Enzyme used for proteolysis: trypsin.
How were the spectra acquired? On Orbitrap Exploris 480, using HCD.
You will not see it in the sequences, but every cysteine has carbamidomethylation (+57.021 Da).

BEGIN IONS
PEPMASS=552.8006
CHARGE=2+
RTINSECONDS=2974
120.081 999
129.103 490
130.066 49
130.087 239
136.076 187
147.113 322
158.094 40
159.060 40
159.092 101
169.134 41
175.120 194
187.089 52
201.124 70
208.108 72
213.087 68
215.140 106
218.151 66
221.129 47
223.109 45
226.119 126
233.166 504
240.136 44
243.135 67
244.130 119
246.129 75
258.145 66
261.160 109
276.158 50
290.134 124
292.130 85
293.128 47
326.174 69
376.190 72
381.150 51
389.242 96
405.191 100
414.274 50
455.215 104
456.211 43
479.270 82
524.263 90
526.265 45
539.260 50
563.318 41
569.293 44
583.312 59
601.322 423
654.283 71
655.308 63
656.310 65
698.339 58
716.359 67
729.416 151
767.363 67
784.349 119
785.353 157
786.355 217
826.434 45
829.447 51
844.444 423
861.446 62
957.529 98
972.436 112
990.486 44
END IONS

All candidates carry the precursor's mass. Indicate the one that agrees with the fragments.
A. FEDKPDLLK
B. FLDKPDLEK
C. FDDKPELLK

Answer: B
Matched b and y ions: 3 for A, 12 for B and 3 for C.

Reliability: 0.99
Peaks accounted for:
m/z 120.081: imm(F)
m/z 129.103: y1-H2O
m/z 130.087: y1-NH3
m/z 147.113: y1
m/z 213.087: int(PD)
m/z 215.140: int(LE-CO)
m/z 233.166: a2
m/z 243.135: int(LE)
m/z 244.130: b4-NH3 2+
m/z 258.145: y2-H2O
m/z 261.160: b2
m/z 276.158: y2
m/z 326.174: int(PDL)
m/z 376.190: b3
m/z 389.242: y3
m/z 455.215: int(PDLE)
m/z 456.211: int(DKPD)
m/z 479.270: y8 2+
m/z 601.322: y5
m/z 716.359: b6
m/z 729.416: y6
m/z 826.434: y7-H2O
m/z 829.447: b7
m/z 844.444: y7
m/z 957.529: y8